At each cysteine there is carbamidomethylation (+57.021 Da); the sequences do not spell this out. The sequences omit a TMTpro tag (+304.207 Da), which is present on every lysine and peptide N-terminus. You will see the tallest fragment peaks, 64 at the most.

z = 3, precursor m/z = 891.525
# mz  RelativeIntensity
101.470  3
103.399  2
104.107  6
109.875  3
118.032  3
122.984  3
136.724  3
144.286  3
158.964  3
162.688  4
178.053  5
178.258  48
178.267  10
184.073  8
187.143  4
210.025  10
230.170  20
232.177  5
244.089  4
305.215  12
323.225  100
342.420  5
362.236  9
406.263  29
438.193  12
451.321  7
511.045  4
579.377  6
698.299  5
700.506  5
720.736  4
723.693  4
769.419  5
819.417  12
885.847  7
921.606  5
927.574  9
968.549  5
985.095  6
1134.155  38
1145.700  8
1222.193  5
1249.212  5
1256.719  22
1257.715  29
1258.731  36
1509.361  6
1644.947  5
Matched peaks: 451.321 [y1], 579.377 [y3], 1145.700 [y8], 927.574 [y11++], 985.095 [y12++], 1134.155 [y15++], 406.263 [b1], 819.417 [b5], 885.847 [parent-NH3+++], 305.215 [cleaved tag]
Candidates:
- TPSNDLYKPLRAEGAK (good)
PTMs: only the fixed ones
Cleavages seen: 6 of 15
Protein: Programmed cell death 6-interacting protein (Pdcd6ip, Q9WU78)
Protein's organism: Mus musculus
Neutral mass: 2671.553 Da
Order taken from the database: P2-N4, L6-K8, P9-E13, G14-A15

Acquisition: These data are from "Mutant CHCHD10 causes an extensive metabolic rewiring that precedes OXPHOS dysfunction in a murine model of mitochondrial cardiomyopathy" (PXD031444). This sample is of Mus musculus origin. Proteolysis was carried out with trypsin. MS/MS on Orbitrap Fusion Lumos, fragmentation by HCD.